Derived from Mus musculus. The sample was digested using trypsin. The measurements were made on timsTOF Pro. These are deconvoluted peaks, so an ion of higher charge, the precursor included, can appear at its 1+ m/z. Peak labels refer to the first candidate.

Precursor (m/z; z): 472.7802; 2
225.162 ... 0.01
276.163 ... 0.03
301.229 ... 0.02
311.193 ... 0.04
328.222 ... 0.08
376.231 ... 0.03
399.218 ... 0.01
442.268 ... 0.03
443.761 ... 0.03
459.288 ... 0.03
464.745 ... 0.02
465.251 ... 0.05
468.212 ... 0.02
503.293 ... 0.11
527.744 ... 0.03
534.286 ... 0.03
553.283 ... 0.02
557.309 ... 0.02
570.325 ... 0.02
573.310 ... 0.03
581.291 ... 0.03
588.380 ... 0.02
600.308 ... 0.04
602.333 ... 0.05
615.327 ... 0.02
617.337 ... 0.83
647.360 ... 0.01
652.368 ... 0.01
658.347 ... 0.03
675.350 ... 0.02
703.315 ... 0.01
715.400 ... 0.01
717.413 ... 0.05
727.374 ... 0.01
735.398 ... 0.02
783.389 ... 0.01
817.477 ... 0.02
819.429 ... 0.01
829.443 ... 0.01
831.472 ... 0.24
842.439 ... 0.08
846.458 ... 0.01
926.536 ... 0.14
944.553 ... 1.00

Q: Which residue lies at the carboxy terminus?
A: Arginine [R].

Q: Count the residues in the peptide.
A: 7 residues in total.

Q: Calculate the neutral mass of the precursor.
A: Take the m/z, subtract 1.00728, multiply what remains by 2, and you get 943.546 Da.

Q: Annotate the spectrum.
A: 276.163: y2; 503.293: y4; 617.337: y5; 831.472: y6; 328.222: b2; 442.268: b3; 570.325: b4; 600.308: y5-NH3; 311.193: b2-NH3; 652.368: b5-NH3; 944.553: prec

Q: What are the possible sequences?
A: {"LK[+86.0368]NQVTR": "90%"}

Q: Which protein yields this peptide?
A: C-1-tetrahydrofolate synthase, cytoplasmic (Mthfd1, Q922D8), residues 20 to 26.

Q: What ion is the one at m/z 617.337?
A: That peak, m/z 617.337, is y5: the last 5 residues (NQVTR), charge 1+.